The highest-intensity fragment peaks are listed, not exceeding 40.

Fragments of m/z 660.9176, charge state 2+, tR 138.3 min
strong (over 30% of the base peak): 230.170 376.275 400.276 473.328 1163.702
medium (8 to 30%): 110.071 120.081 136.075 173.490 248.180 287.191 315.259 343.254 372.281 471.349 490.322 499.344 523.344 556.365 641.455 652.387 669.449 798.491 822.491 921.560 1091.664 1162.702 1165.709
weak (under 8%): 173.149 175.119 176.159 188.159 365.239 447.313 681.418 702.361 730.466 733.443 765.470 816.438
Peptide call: [TMT6plex]-GLVGIEFK[TMT6plex]
Chance of being right: 99%
Mods: a TMT 6/10/11-plex tag on the N-terminus and a TMT 6/10/11-plex tag on K8
Formula: C57[13C]8H107N11[15N]2O15
Precursor mass error: -0.9 ppm
Matched intensity: 61%
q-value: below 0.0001
Order taken from the database: none
Marked peaks: cleaved tag at 230.170 | y1 at 376.275 | b2 at 400.276 | y5 at 822.491 | F immonium at 120.081 | b4 at 556.365 | b1 at 287.191 | b6 at 798.491 | a2 at 372.281 | y2 at 523.344 | b3 at 499.344 | y3 at 652.387 | y6 at 921.560 | b5 at 669.449 | a5 at 641.455 | a3 at 471.349 | y4 at 765.470

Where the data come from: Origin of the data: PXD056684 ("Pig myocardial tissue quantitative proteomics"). Species sampled: Sus scrofa domesticus. The study asks how low cumulative doses of doxorubicin affect the myocardium of pigs with pre-existing left ventricular pressure overload from aortic banding. Sixteen pigs were split into control, doxorubicin, banding and banding plus doxorubicin groups, and the heart tissue was analysed by TMT10plex quantitative proteomics, with groups mixed within each multiplex run. Recorded for this sample: strain: Large White; material: myocardial tissue. For digestion, trypsin was used. Measured on Orbitrap Fusion (HCD).